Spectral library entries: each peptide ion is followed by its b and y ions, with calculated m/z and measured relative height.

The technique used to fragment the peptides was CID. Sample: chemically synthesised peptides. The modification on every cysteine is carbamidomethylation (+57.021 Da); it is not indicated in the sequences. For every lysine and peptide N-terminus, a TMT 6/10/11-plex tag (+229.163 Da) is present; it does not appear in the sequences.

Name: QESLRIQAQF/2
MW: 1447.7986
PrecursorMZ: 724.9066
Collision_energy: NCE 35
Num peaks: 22
294.145 4 y2
358.229 28 b1
365.182 2 y3
381.716 2 y6++
422.248 19 b5++
478.790 9 b6++
487.271 47 b2
542.819 28 b7++
546.296 17 y9++
574.303 19 b3
578.338 43 b8++
606.325 4 y5
642.367 100 b9++
687.387 21 b4
762.426 11 y6
843.489 13 b5
875.510 11 y7
956.573 6 b6
962.542 47 y8
1084.631 11 b7
1091.584 38 y9
1155.668 13 b8

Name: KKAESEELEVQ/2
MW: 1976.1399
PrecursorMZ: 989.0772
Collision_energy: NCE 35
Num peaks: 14
587.428 2 b1
616.403 2 b5++
680.924 13 b6++
745.445 37 b7++
801.987 31 b8++
866.508 100 b9++
916.043 81 b10++
944.686 2 b2
1144.766 3 b4
1360.840 1 b6
1390.726 1 y10
1489.883 1 b7
1602.967 1 b8
1732.010 1 b9

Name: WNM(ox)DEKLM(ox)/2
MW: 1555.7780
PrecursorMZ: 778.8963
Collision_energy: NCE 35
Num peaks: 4
639.831 17 b6++
696.373 100 b7++
765.438 33 y4
792.355 33 b4

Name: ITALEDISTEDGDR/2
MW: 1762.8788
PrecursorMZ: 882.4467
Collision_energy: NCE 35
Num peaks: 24
343.254 13 b1
347.167 60 y3
444.302 10 b2
446.704 3 y8++
462.194 17 y4
515.339 13 b3
591.237 3 y5
628.423 17 b4
692.285 3 y6
757.466 20 b5
779.317 17 y7
872.493 100 b6
892.401 40 y8
985.577 20 b7
1007.428 17 y9
1072.609 13 b8
1136.470 13 y10
1173.656 3 b9
1249.554 10 y11
1302.699 17 b10
1320.591 20 y12
1417.726 80 b11
1421.639 33 y13
1589.774 27 b13

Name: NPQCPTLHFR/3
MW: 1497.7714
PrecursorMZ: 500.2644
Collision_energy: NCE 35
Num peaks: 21
175.119 25 y1
230.127 14 y3++
286.669 4 y4++
322.187 11 y2
337.193 2 y5++
344.213 42 b1
385.719 39 y6++
441.266 5 b2
459.246 32 y3
465.734 18 y7++
569.324 60 b3
572.330 23 y4
578.290 5 y9++
589.303 9 b8++
662.837 16 b9++
673.378 18 y5
729.355 35 b4
770.431 100 y6
927.456 2 b6
930.461 14 y7
1040.540 2 b7

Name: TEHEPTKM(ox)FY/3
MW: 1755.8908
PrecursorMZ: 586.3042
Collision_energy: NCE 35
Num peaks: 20
182.081 1 y1
299.163 15 b3++
329.150 5 y2
331.218 2 b1
363.685 31 b4++
412.211 8 b5++
417.225 1 y4++
460.260 16 b2
462.735 3 b6++
467.749 2 y5++
476.185 5 y3
516.275 100 y6++
597.319 28 b3
641.364 16 b7++
649.326 1 y8++
714.881 4 b8++
726.362 45 b4
833.443 5 y4
934.491 2 y5
1031.543 12 y6

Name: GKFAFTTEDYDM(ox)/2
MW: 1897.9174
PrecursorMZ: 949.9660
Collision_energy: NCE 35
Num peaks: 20
444.144 1 y3
555.839 5 b6++
559.170 1 y4
606.363 5 b7++
644.450 1 b2
670.884 11 b8++
728.398 100 b9++
789.261 1 y6
791.518 4 b3
809.930 13 b10++
862.555 7 b4
867.443 74 b11++
890.308 1 y7
1009.624 7 b5
1037.377 1 y8
1110.671 5 b6
1211.719 3 b7
1340.761 4 b8
1455.788 4 b9
1618.852 1 b10

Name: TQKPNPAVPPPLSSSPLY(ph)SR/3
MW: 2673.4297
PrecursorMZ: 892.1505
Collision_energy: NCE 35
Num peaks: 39
408.771 3 b3++
505.181 2 y3
514.319 13 b5++
562.845 7 b6++
593.779 5 y10++
598.364 68 b7++
618.265 1 y4
642.305 23 y11++
647.898 100 b8++
690.832 92 y12++
696.424 7 b9++
715.317 8 y5
740.366 2 y13++
744.951 2 b10++
775.884 1 y14++
793.477 1 b11++
802.349 5 y6
816.534 4 b3
824.411 2 y15++
850.019 6 b12++
881.432 2 y16++
929.959 1 y17++
937.051 1 b14++
976.414 7 y8
980.567 3 b15++
1027.630 2 b5
1029.093 1 b16++
1085.635 1 b17++
1089.498 2 y9
1108.588 2 y18++
1186.550 14 y10
1195.720 4 b7
1250.666 2 b19++
1283.603 9 y11
1294.788 62 b8
1380.656 51 y12
1391.841 1 b9
1479.724 3 y13
1647.814 1 y15

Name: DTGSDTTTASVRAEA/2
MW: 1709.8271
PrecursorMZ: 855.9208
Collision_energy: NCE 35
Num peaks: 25
345.197 18 b1
402.714 2 y8++
446.236 8 y4
503.266 5 b3
545.304 4 y5
590.298 5 b4
632.336 9 y6
683.826 1 y14++
703.373 7 y7
705.325 99 b5
711.357 37 b12++
746.876 9 b13++
804.421 9 y8
806.373 11 b6
811.397 84 b14++
905.469 9 y9
907.421 8 b7
1006.516 100 y10
1008.468 10 b8
1079.505 9 b9
1121.543 6 y11
1166.537 6 b10
1208.575 6 y12
1265.597 11 y13
1366.645 24 y14

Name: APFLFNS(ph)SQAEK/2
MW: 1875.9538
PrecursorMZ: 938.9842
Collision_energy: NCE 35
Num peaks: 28
301.207 37 b1
376.276 77 y1
398.260 3 b2
479.726 4 y6++
505.318 23 y2
536.747 8 y7++
545.328 35 b3
576.355 31 y3
610.281 5 y8++
658.413 55 b4
666.824 5 y9++
704.414 20 y4
740.358 31 y10++
788.884 45 y11++
791.446 100 y5
805.481 59 b5
919.524 48 b6
958.444 11 y6
1072.487 16 y7
1086.522 4 b7
1173.554 8 b8
1219.556 19 y8
1301.613 15 b9
1332.640 23 y9
1372.650 13 b10
1479.708 44 y10
1501.693 19 b11
1576.761 53 y11

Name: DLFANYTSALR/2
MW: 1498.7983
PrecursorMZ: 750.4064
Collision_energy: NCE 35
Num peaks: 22
274.164 2 y5++
288.203 2 y2
345.197 100 b1
359.240 6 y3
446.272 9 y4
448.235 1 y8++
458.281 58 b2
547.320 17 y5
578.311 5 y10++
605.350 78 b3
676.387 51 b4
710.383 34 y6
790.430 98 b5
824.426 45 y7
895.463 84 y8
953.493 44 b6
1042.532 99 y9
1054.541 25 b7
1141.573 14 b8
1155.616 77 y10
1212.610 32 b9
1325.694 36 b10

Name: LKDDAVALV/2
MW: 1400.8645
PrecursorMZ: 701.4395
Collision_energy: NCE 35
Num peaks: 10
465.787 41 b4++
501.305 11 b5++
550.839 39 b6++
586.358 100 b7++
642.900 93 b8++
815.539 2 b3
930.566 2 b4
1001.603 1 b5
1100.672 3 b6
1171.709 3 b7